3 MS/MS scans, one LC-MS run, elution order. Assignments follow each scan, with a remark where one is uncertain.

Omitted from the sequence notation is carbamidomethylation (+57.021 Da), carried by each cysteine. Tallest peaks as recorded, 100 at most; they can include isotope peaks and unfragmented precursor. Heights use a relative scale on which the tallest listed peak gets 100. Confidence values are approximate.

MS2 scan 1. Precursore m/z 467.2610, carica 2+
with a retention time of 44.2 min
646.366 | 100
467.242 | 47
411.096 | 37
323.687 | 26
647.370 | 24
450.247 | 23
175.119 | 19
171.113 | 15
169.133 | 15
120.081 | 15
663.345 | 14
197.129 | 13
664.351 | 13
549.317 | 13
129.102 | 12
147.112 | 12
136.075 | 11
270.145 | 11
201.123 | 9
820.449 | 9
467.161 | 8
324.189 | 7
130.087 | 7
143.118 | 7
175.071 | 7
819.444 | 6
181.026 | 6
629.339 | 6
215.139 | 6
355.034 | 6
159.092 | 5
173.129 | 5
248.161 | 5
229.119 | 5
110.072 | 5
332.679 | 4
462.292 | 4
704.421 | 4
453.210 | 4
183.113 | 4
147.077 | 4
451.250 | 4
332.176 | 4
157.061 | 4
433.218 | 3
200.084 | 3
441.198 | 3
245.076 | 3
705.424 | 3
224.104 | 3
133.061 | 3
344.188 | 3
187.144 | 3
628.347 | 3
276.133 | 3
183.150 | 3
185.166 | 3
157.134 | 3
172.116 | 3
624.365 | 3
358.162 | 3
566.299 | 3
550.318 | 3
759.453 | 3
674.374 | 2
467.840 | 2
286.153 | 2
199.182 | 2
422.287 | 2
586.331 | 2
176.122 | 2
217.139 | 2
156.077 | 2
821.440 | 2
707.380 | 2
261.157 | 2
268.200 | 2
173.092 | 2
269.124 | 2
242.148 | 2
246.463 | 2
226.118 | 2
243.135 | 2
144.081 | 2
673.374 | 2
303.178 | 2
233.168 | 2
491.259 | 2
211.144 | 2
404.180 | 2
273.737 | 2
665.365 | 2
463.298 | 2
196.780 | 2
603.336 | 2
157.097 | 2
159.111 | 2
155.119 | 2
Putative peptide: SSIPVFQR, probability 99%
Bond coverage: 6 of 7
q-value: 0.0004
Organism: Homo sapiens
Measured neutral mass: 932.507 Da
Assignments: 646.366 = y5 | 323.687 = y5++ | 647.370 = y5 iso1 | 450.247 = y3 | 175.119 = y1 | 169.133 = internal-PV-CO | 120.081 = imm F | 197.129 = internal-PV | 549.317 = y4 | 270.145 = b3-H2O | 201.123 = internal-SI | 324.189 = y5++ iso1 | 175.071 = b2 | 629.339 = y5-NH3 | 173.129 = internal-SI-CO | 183.113 = internal-SI-H2O | 147.077 = a2 | 451.250 = y3 iso1 | 157.061 = b2-H2O | 433.218 = y3-NH3 | 276.133 = internal-FQ | 183.150 = internal-IP-CO | 550.318 = y4 iso1 | 759.453 = y6 | 286.153 = y2-NH3 | 176.122 = y1 iso1 | 303.178 = y2 | 211.144 = internal-IP

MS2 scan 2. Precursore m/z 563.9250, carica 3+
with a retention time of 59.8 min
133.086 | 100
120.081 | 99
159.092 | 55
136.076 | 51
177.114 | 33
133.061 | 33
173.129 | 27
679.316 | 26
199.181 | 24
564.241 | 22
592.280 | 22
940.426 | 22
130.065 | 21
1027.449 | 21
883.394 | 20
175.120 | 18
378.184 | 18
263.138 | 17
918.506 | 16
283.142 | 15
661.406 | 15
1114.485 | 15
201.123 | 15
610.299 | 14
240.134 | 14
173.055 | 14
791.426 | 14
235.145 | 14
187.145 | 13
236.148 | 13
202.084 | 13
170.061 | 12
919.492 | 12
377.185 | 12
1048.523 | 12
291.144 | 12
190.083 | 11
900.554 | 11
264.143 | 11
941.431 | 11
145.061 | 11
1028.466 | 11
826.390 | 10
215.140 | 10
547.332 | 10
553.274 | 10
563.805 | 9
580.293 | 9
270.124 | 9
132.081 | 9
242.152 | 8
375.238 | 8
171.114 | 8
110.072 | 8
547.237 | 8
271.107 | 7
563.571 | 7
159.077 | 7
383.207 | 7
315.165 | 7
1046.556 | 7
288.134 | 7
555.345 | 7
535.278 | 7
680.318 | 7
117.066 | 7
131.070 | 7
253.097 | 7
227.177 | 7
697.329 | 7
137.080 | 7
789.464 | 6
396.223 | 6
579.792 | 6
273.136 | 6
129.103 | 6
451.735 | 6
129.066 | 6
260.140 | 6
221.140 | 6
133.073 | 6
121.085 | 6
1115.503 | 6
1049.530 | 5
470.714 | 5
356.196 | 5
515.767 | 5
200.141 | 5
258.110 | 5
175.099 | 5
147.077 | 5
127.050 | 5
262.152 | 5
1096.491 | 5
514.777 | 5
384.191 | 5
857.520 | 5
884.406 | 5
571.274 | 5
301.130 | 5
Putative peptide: GSLGGGFSSGGFS(-18.01)GGSFSR, probability 80%
Measured neutral mass: 1688.753 Da
Assignments: 120.081 = imm F | 679.316 = y7 | 592.280 = y6-H2O | 940.426 = y10 | 1027.449 = y11 | 883.394 = y9 | 175.120 = y1 | 1114.485 = y12 | 610.299 = y6 | 240.134 = b3-H2O | 202.084 = internal-SGG | 941.431 = y10 iso1 | 145.061 = b2 | 826.390 = y8 | 553.274 = y5 | 315.165 = b4 | 680.318 = y7 iso1 | 117.066 = a2 | 121.085 = imm F iso1 | 470.714 = y10++ | 127.050 = b2-H2O | 262.152 = y2 | 1096.491 = y12-H2O

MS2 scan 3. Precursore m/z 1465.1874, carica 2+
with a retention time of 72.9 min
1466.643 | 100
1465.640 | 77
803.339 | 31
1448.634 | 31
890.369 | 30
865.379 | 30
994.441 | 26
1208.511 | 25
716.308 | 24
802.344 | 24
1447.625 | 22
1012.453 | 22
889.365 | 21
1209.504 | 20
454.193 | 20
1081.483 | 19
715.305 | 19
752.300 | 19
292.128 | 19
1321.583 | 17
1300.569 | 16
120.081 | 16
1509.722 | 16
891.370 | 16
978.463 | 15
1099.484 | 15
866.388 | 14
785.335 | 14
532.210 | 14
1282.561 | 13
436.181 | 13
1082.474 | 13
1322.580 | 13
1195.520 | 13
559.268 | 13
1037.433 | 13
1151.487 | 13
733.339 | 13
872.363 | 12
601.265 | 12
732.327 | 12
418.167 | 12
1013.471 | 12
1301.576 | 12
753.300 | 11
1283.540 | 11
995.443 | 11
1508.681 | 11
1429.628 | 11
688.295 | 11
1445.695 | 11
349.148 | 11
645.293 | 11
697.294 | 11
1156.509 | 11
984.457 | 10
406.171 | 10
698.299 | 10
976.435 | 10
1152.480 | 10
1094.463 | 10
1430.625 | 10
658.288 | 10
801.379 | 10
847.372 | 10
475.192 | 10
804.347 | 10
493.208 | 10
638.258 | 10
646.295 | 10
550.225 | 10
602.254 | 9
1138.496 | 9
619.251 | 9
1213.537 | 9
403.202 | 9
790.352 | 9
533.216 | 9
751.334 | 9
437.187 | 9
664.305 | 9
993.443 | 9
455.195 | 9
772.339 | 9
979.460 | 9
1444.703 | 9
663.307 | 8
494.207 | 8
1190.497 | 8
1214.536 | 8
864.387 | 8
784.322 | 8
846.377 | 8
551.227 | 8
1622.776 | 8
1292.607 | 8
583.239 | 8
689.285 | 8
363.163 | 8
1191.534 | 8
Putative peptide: YQAELSQMQTQISETNVILSM(+15.99)DNNR, probability 90%
Bond coverage: 8 of 24
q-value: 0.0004
Organism: Homo sapiens
Measured neutral mass: 2928.360 Da
Assignments: 803.339 = b7-NH3 | 865.379 = y7 | 752.300 = y6 | 292.128 = b2 | 978.463 = y8 | 866.388 = y7 iso1 | 601.265 = y5-CH4SO | 753.300 = y6 iso1 | 1508.681 = b13 | 688.295 = y6-CH4SO | 1445.695 = y13-CH4SO iso1 | 801.379 = y7-CH4SO | 847.372 = y7-H2O | 475.192 = b4-NH3 | 804.347 = b7-NH3 iso1 | 403.202 = y3 | 979.460 = y8 iso1 | 1444.703 = y13-CH4SO | 1292.607 = y11 | 363.163 = b3

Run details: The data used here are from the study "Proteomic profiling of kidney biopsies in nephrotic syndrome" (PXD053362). The sample was obtained from Homo sapiens. Protein cleavage by trypsin. Instrument and fragmentation method: Orbitrap Exploris 480, HCD.